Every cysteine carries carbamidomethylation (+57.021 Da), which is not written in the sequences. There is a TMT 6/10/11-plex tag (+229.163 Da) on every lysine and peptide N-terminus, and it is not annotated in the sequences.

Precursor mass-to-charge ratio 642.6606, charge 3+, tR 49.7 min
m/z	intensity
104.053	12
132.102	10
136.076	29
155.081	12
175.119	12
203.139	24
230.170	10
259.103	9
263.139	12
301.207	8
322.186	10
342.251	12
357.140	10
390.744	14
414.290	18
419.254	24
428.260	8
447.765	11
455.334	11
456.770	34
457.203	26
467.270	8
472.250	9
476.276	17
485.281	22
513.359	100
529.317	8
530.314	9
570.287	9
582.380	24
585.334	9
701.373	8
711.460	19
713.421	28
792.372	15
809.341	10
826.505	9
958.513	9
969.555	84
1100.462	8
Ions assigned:
m/z 136.076: immonium Y
m/z 713.421: b5
m/z 582.380: b4
m/z 175.119: y1
m/z 104.053: immonium M
m/z 809.341: y7
m/z 322.186: y2
m/z 230.170: cleaved tag
m/z 826.505: b6
m/z 1100.462: y9
m/z 301.207: b1
Possible sequences:
1. APALMIYQDAN(+0.98)DAFR, probability 85%
Mods: deamidation on N11
Chemical formula: C83[13C]4H133N20[15N]O26S
Backbone bonds with an ion: 7 of 14
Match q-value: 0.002
Measured neutral mass: 1924.960 Da
Residues the ladder does not order: P2-L4, Y7-Q8, D9-A13

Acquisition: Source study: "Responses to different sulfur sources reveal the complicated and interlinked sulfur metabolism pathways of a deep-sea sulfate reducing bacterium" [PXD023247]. Sample source (organism): Oceanidesulfovibrio marinus. Conditions of this sample: run type: fraction series; strain: CS1; material: cells. Enzyme used for proteolysis: trypsin. Recorded with HCD fragmentation (instrument: Q Exactive Plus).